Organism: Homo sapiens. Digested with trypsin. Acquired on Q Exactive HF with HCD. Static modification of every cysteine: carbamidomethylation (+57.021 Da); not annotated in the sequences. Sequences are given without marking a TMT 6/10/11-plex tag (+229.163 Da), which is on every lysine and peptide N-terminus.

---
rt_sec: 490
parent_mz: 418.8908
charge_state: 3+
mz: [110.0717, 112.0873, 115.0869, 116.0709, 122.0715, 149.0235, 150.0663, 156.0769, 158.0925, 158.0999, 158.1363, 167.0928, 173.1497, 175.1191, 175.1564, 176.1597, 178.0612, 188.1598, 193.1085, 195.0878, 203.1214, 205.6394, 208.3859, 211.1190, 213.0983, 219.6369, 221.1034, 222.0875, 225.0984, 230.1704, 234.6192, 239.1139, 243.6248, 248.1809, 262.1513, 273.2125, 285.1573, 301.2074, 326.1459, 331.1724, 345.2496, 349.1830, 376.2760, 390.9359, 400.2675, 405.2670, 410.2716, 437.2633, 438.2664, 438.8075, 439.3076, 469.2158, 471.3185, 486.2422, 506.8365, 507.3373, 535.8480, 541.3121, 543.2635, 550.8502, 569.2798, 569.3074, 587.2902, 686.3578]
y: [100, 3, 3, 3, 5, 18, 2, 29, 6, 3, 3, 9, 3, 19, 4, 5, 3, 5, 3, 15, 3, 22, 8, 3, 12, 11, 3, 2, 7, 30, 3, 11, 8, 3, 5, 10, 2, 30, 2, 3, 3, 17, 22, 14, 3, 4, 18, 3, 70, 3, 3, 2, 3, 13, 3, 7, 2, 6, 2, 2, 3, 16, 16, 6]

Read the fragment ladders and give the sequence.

The 3+ precursor ion, m/z 418.8908, has neutral mass 1253.651 Da.

In the y series, reading runs from the C-terminus and begins at water plus a proton (19.018):
y1 175.1191: +156.1013 = R
y2 262.1513: +87.0322 = S
y3 349.1830: +87.0317 = S
y4 486.2422: +137.0592 = H
y5 587.2902: +101.0480 = T
y6 686.3578: +99.0676 = V
Beyond the last y ion, up to the whole peptide (MH+): 568.30 = an unread stretch

Reading the b ions from the N-terminus, with a proton (1.007) as the start:
b1 301.2074: +300.2001 = A with the terminal +229.16
b2 438.2664: +137.0590 = H
b3 569.3074: +131.0410 = M

We match the spectrum to AHMVTHSSR, calculated mass 1253.650 Da.

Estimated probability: 99%
Peak labels:
- 175.1191: y1
- 262.1513: y2
- 349.1830: y3
- 486.2422: y4
- 243.6248: y4++
- 587.2902: y5
- 686.3578: y6
- 301.2074: b1
- 438.2664: b2
- 219.6369: b2++
- 569.3074: b3
- 285.1573: b3++
- 158.0925: y1-NH3
- 331.1724: y3-H2O
- 469.2158: y4-NH3
- 234.6192: y4-H2O++
- 569.2798: y5-H2O
- 273.2125: a1
- 410.2716: a2
- 541.3121: a3
- 211.1190: internal TH-CO
- 221.1034: internal TH-H2O
- 225.0984: internal HS
- 239.1139: internal TH
- 326.1459: internal THS
- 110.0717: imm(H)
- 112.0873: imm(R-NH3)
- 230.1704: cleaved tag